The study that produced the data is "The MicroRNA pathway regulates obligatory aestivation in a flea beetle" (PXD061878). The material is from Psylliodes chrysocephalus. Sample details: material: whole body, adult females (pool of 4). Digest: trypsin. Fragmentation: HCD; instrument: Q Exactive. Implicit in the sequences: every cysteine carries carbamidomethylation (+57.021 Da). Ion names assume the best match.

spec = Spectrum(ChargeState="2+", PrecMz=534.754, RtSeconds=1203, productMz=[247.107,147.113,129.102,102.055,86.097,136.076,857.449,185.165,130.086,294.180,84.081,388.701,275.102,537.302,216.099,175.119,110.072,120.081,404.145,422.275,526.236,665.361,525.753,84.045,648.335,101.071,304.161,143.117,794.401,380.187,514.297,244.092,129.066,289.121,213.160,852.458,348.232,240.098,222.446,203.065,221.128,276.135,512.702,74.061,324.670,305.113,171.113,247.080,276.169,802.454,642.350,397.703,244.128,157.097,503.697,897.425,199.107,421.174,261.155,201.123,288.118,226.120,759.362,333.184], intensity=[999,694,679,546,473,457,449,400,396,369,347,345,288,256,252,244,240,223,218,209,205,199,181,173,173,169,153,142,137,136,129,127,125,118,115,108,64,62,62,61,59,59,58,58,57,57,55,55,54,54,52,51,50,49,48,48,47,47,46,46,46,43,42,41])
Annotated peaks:
147.113 → y1
294.180 → y2
422.275 → y3
537.302 → y4
665.361 → y5
333.184 → y5^2
794.401 → y6
397.703 → y6^2
275.102 → b2
404.145 → b3
129.102 → y1-H2O
130.086 → y1-NH3
276.169 → y2-H2O
648.335 → y5-NH3
324.670 → y5-NH3^2
388.701 → y6-H2O^2
84.045 → a1
247.107 → a2
526.236 → p-NH3^2
216.099 → QD-CO internal
244.092 → QD internal
244.128 → DK internal
84.081 → immonium K-NH3
101.071 → immonium Q
102.055 → immonium E
120.081 → immonium F
136.076 → immonium Y
Match: [Gln->pyro-Glu]-QYEQDKFK (confidence 99%)
Chemical formula: C49H69N11O16; Calculated monoisotopic mass: 1067.4924 Da; Intensity explained: 65%; Bonds covered: 6 of 7; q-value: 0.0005; Protein's organism: Psylliodes chrysocephalus; Measured neutral mass: 1067.493 Da; Order not shown by the fragments: Q1-Y2